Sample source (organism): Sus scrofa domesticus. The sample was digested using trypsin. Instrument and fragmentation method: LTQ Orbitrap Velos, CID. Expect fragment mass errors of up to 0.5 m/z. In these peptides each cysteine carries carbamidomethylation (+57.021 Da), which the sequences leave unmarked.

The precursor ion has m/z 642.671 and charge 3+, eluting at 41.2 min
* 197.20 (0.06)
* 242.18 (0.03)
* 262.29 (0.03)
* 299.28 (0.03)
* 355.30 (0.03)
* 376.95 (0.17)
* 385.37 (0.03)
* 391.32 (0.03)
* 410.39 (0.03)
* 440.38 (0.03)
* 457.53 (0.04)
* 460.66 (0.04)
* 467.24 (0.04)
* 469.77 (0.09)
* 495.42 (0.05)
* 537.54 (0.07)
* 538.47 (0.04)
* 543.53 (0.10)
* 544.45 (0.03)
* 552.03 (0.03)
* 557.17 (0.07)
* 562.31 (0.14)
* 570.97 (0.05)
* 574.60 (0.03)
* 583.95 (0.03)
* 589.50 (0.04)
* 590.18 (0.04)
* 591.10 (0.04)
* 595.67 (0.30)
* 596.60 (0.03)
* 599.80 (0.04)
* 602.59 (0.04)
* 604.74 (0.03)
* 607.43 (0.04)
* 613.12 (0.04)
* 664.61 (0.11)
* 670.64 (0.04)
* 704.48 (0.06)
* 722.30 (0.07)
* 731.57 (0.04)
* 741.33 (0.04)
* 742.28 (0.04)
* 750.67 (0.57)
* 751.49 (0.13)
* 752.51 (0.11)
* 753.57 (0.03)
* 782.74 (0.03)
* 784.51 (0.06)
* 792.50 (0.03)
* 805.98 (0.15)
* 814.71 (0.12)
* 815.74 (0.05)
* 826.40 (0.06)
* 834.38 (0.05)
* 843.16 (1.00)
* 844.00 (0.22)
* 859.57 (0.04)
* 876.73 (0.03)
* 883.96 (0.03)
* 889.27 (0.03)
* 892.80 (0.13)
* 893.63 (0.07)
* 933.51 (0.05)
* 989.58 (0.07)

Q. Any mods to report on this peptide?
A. No reportable modification.

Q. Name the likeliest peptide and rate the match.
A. AAVGQGDFSLLDHRGQVR - 99%

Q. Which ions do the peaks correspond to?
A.
242.18	b3
299.28	b4
376.95	y6++
467.24	b6-NH3
543.53	y14+++
562.31	y15+++
595.67	y16+++
664.61	y11++
750.67	y13++
814.71	y14++
843.16	y15++
892.80	y16++

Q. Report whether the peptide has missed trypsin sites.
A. 1, on the C-terminal side of R14.

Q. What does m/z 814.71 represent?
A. The identity of the m/z 814.71 peak is y14++: the last 14 residues (QGDFSLLDHRGQVR), charge 2+.

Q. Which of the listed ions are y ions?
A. y6, y11, y13, y14, y15 and y16.